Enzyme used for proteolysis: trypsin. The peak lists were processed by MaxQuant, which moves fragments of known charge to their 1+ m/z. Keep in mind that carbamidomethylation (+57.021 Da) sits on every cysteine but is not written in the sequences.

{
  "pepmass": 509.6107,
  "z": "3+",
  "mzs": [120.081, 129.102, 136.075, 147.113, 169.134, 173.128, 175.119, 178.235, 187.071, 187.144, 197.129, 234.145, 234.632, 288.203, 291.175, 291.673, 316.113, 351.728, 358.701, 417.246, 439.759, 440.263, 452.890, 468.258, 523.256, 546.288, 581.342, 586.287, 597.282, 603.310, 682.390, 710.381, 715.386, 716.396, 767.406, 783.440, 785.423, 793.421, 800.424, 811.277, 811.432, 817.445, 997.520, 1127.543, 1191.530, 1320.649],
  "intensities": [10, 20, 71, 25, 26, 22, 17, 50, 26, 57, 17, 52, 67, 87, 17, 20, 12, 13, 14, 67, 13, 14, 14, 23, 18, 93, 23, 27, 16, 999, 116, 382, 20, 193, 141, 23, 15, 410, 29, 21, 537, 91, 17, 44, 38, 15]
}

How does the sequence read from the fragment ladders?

Precursor: m/z 509.6107; charge: 3+; neutral mass: 1525.810 Da.

y series, C-terminal residue first, counted from water plus a proton (19.018):
y1 175.119: +156.101 = R
y2 288.203: +113.084 = L/I
y3 417.246: +129.043 = E
y4 546.288: +129.042 = E
y5 603.310: +57.022 = G
y6 716.396: +113.086 = L/I
y7 817.445: +101.049 = T
MH+ exceeds the last y ion by 709.37, corresponding to a gap (residues unknown)

b ions, from the N-terminus, starting at a proton (1.007):
b2 197.129: +196.122 = a gap, perhaps P + V
b4 468.258: +271.129 = a gap, perhaps D + R
b5 581.342: +113.084 = L/I
b6 710.381: +129.039 = E
b7 811.432: +101.051 = T

Putting the steps together: <gap 196.122><gap 271.129>LETLGEELR. This is not a full sequence. Leu and Ile weigh the same, so both are written L.

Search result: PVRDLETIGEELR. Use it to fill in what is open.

196.122: PV, 196.121 by calculation
271.129: RD, 271.128 by calculation
Calculated mass 1525.810 Da; observed 1525.810 Da.

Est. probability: 99%
Annotated peaks: {"a2": 169.134, "y1": 175.119, "GE internal": 187.071, "b2": 197.129, "b4^2+": 234.632, "y2": 288.203, "b5^2+": 291.175, "GEE internal": 316.113, "y6^2+": 358.701, "y3": 417.246, "a4": 440.263, "b4": 468.258, "y4": 546.288, "b5": 581.342, "y5-NH3": 586.287, "y5": 603.310, "a6": 682.390, "b6": 710.381, "y12^2+": 715.386, "y6": 716.396, "a7": 783.440, "b7-H2O": 793.421, "b7": 811.432, "y7": 817.445}